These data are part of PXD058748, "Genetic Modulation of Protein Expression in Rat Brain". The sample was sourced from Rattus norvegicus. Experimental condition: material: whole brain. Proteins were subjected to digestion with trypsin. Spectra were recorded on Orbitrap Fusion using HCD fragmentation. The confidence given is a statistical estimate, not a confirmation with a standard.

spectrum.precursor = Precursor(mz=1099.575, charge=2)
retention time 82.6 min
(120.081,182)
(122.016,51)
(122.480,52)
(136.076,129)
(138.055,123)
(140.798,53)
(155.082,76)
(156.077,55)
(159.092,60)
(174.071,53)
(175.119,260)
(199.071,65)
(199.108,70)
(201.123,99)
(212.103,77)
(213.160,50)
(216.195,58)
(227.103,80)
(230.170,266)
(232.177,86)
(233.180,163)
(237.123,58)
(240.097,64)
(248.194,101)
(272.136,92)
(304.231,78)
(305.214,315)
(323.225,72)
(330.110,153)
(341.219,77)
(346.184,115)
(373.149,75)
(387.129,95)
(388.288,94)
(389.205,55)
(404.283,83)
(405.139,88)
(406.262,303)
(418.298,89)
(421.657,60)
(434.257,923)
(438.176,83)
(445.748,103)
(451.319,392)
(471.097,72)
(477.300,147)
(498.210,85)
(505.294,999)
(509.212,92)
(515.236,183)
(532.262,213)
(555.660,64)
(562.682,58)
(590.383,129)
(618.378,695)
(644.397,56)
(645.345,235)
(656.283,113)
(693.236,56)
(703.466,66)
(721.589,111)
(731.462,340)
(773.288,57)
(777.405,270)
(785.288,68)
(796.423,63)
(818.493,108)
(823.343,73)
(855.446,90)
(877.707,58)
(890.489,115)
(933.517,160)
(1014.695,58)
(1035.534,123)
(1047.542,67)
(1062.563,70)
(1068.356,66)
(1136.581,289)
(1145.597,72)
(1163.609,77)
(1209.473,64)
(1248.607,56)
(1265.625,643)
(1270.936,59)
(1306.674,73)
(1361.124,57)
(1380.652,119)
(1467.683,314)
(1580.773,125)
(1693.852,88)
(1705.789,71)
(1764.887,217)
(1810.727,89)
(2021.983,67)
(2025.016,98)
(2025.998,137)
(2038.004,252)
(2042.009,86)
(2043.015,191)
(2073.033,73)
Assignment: [+304.2071]-EALLSDETYNIIWGNR, 99%
Modified residues: a TMTpro tag on the N-terminus
Chemical formula: C92[13C]7H153N23[15N]2O31
Theoretical neutral mass: 2197.1340 Da
Bond coverage: 12 of 15
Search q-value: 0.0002
Neutral mass: 2197.135 Da
Residues the ladder does not order: Y9-I11, G14-N15
Peak assignments:
| m/z | ion |
|---|---|
| 136.076 | Imm-Y |
| 159.092 | Imm-W |
| 175.119 | y1 |
| 201.123 | internal LS |
| 272.136 | y2-NH3 |
| 305.214 | cleaved tag |
| 341.219 | internal NII |
| 346.184 | y3 |
| 406.262 | a1 |
| 434.257 | b1 |
| 477.300 | a2 |
| 505.294 | b2 |
| 515.236 | y4-NH3 |
| 532.262 | y4 |
| 590.383 | a3 |
| 618.378 | b3 |
| 645.345 | y5 |
| 703.466 | a4 |
| 731.462 | b4 |
| 818.493 | b5 |
| 855.446 | y7-NH3 |
| 933.517 | b6 |
| 1035.534 | y8 |
| 1062.563 | b7 |
| 1136.581 | y9 |
| 1145.597 | b8-H2O |
| 1163.609 | b8 |
| 1248.607 | y10-NH3 |
| 1265.625 | y10 |
| 1380.652 | y11 |
| 1467.683 | y12 |
| 1580.773 | y13 |
| 1693.852 | y14 |
| 1764.887 | y15 |